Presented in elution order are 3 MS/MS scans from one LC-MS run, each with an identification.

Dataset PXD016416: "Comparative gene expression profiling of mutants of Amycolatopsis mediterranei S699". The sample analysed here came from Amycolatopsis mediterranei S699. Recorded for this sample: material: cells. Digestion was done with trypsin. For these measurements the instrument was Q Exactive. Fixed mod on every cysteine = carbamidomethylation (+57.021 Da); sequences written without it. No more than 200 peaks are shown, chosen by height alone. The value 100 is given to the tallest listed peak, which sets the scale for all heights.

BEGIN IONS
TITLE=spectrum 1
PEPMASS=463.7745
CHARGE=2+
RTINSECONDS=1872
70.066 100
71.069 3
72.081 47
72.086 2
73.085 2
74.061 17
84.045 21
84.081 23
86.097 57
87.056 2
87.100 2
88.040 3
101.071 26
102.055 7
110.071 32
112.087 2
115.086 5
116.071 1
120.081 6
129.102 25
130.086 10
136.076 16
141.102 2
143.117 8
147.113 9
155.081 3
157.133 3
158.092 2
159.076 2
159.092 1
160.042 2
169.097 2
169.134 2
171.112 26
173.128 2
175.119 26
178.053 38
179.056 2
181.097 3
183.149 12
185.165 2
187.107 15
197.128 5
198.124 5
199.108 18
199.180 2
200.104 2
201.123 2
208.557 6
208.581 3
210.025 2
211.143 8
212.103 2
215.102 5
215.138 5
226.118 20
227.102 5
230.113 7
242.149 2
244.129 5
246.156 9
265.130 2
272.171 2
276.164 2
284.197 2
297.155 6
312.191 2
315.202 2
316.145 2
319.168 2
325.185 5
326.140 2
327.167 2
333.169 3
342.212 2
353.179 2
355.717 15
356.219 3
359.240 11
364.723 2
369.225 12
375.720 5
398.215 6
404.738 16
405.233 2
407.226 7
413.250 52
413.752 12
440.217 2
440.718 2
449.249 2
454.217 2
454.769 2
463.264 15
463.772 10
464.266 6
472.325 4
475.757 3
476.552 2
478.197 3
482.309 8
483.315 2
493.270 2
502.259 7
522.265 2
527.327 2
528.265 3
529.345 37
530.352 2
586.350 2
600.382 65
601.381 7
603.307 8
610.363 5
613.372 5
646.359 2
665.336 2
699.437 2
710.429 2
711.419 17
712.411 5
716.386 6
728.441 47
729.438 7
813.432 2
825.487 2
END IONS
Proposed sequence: TPQAGLLAR
Match probability: 99%
Formula: C40H71N13O12
Monoisotopic mass: 925.5345 Da
Bond coverage: 8 of 8
Species: Amycolatopsis mediterranei
Residues whose order the peaks leave open: none
Marked peaks: 70.07 immonium P, 71.07 immonium P iso1, 74.06 a1, 84.05 immonium Q-NH3, 86.10 immonium L/I, 87.10 immonium L/I iso1, 101.07 immonium Q, 112.09 immonium R-NH3, 158.09 y1-NH3, 171.11 a2, 175.12 y1, 181.10 b2-H2O, 198.12 internal-PQ-CO, 199.11 b2, 200.10 internal-QA, 226.12 internal-PQ, 242.15 internal-AGL, 246.16 y2, 284.20 internal-GLL, 297.16 internal-PQA, 327.17 b3, 342.21 y3-NH3, 359.24 y3, 364.72 y7(2+), 404.74 y8-NH3(2+), 413.25 y8(2+), 413.75 y8(2+) iso1, 454.77 p-H2O(2+), 463.77 p(2+), 472.33 y4, 529.35 y5, 530.35 y5 iso1, 600.38 y6, 601.38 y6 iso1, 711.42 y7-NH3, 728.44 y7, 729.44 y7 iso1, 825.49 y8

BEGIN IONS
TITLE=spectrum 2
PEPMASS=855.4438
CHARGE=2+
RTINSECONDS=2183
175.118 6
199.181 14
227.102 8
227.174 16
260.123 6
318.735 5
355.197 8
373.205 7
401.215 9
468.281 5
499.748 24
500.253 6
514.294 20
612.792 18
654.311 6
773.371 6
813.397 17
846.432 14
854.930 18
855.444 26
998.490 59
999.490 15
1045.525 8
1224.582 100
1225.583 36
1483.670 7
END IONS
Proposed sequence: ILTGTPEPQGSDLPER
Match probability: 90%
Formula: C73H120N20O27
Monoisotopic mass: 1708.8632 Da
Bond coverage: 7 of 15
Species: Amycolatopsis mediterranei
Residues whose order the peaks leave open: T3-T5, P6-E7, P8-Q9, G10-D12, P14-E15
Marked peaks: 175.12 y1, 199.18 a2, 227.10 internal-PE, 227.17 b2, 260.12 internal-TGT, 373.21 internal-LTGT, 401.22 y3, 468.28 b5-H2O, 499.75 y9(2+), 500.25 y9(2+) iso1, 514.29 y4, 612.79 y11(2+), 654.31 y12-H2O(2+), 773.37 y7, 846.43 p-H2O(2+), 998.49 y9, 999.49 y9 iso1, 1224.58 y11, 1225.58 y11 iso1

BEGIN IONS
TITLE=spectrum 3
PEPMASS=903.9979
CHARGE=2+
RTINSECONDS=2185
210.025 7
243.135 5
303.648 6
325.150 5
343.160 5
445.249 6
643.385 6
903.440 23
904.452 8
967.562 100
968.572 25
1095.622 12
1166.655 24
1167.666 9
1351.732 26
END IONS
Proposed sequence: IEAAAGQAQPAGVVVGGGVR
Match probability: 90%
Formula: C77H131N25O25
Monoisotopic mass: 1805.9748 Da
Bond coverage: 7 of 19
Species: Amycolatopsis mediterranei
Residues whose order the peaks leave open: I1-E2, G6-Q7, P10-V13, G16-R20
Marked peaks: 243.14 b2, 343.16 internal-EAAA, 445.25 y5, 643.39 y7, 967.56 y11, 968.57 y11 iso1, 1095.62 y12, 1166.66 y13, 1167.67 y13 iso1, 1351.73 y15